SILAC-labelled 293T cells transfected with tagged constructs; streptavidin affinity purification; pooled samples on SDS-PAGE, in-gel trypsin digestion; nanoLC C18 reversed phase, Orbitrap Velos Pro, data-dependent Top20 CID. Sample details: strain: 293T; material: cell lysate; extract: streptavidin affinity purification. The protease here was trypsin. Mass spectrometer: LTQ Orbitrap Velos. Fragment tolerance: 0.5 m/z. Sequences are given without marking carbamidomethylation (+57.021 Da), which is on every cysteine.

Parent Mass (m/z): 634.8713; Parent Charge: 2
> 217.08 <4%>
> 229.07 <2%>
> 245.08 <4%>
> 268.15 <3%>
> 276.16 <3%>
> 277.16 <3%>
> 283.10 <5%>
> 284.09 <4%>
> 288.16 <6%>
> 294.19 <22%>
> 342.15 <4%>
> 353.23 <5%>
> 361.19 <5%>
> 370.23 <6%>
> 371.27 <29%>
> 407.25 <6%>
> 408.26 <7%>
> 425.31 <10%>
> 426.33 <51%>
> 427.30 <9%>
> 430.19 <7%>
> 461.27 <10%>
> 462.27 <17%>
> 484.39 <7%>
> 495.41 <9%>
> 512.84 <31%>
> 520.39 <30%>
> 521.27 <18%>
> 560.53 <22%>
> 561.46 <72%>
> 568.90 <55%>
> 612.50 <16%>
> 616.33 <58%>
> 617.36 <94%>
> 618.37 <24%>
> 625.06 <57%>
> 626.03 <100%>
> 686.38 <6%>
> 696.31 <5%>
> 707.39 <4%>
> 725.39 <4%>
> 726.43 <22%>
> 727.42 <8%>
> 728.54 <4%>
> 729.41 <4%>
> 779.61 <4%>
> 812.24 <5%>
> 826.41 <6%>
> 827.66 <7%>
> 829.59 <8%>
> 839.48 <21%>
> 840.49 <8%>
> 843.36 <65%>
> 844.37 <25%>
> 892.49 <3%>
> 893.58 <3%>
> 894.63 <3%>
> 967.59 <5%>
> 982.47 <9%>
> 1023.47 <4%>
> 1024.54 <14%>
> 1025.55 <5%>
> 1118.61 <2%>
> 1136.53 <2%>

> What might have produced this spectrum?
FPGQLNADLR[Label:13C(6)]K[Label:2H(4)]
Conf.: 99%
Alternative assignments: none

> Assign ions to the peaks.
626.03: precursor-H2O++
561.46: y10++
843.36: b8
426.33: y3
512.84: y9++
844.37: b8 isotope
726.43: y6
839.48: y7
612.50: y5
1024.54: y9
427.30: y3 isotope
727.42: y6 isotope
840.49: y7 isotope
430.19: b4
484.39: y8++
408.26: y3-H2O
826.41: b8-NH3
1025.55: y9 isotope
967.59: y8
217.08: a2
245.08: b2
1118.61: b10

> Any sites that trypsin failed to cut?
The peptide contains none.